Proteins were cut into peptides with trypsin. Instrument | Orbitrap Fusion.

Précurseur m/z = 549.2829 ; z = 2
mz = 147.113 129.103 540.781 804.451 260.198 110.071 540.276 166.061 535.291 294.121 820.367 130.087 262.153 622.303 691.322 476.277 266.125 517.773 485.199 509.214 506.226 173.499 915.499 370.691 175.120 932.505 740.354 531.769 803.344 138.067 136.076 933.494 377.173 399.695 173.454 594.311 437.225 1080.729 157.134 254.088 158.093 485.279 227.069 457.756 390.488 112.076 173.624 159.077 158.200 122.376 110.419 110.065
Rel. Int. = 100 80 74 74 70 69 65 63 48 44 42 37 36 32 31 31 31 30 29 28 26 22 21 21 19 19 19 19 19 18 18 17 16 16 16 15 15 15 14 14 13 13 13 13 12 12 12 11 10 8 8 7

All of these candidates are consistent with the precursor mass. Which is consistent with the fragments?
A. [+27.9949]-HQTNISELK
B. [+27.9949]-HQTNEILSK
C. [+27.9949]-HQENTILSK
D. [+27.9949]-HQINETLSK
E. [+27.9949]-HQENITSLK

Best fit: A

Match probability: 90%
Assigned peaks: y(1) (147.113), y(2) (260.198), y(4) (476.277), y(7) (804.451), y(8) (932.505), b(1) (166.061), b(2) (294.121), b(4) (509.214), b(5) (622.303), y(1)-H2O (129.103), y(1)-NH3 (130.087), y(8)-NH3 (915.499), y(8)-H2O++ (457.756), b(6)-H2O (691.322), b(7)-H2O (820.367), a(1) (138.067), a(2) (266.125), prec-H2O++ (540.276), prec-NH3++ (540.781), immonium H (110.071)